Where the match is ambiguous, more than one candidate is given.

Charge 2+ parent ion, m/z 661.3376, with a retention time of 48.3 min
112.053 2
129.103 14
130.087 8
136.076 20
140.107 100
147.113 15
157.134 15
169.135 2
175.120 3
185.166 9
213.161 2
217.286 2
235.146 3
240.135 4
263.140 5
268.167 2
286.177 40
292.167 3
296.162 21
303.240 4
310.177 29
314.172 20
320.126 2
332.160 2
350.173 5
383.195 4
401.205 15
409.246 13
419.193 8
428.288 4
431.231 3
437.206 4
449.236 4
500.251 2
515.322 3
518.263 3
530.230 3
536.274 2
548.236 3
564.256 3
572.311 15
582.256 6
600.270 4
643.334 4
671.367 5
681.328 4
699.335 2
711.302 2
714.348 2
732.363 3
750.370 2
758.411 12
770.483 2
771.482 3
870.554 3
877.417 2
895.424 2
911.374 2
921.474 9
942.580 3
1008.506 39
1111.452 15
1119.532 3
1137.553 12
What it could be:
1. K(+56.03)ESYSVYVYK - 85%
Molecular formula: C63H92N12O19 | Error: +0.4 ppm | Cleavages seen: 8 of 9 | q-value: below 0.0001 | Observed mass: 1320.661 Da | Order not shown by the fragments: S5-V6
Fragment ions: 147.113 -> y1; 310.177 -> y2; 409.246 -> y3; 572.311 -> y4; 758.411 -> y6; 921.474 -> y7; 1008.506 -> y8; 1137.553 -> y9; 314.172 -> b2; 401.205 -> b3; 750.370 -> b6; 129.103 -> y1-18; 130.087 -> y1-17; 292.167 -> y2-18; 1119.532 -> y9-18; 296.162 -> b2-18; 383.195 -> b3-18; 732.363 -> b6-18; 895.424 -> b7-18; 157.134 -> a1; 286.177 -> a2; 235.146 -> int. VY-28; 263.140 -> int. VY; 332.160 -> int. YSV-18; 350.173 -> int. YSV; 437.206 -> int. SYSV; 136.076 -> imm(Y)

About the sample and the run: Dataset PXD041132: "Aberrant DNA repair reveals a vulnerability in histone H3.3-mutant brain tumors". The sample was sourced from Homo sapiens. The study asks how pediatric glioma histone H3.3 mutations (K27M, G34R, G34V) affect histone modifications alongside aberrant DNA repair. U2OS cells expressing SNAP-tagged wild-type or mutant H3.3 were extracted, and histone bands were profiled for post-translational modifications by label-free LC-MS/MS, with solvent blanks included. Sample details: strain: U2OS; material: cells (histone gel bands from total extract). Proteolytic enzyme: trypsin. Instrument: Q Exactive HF, HCD.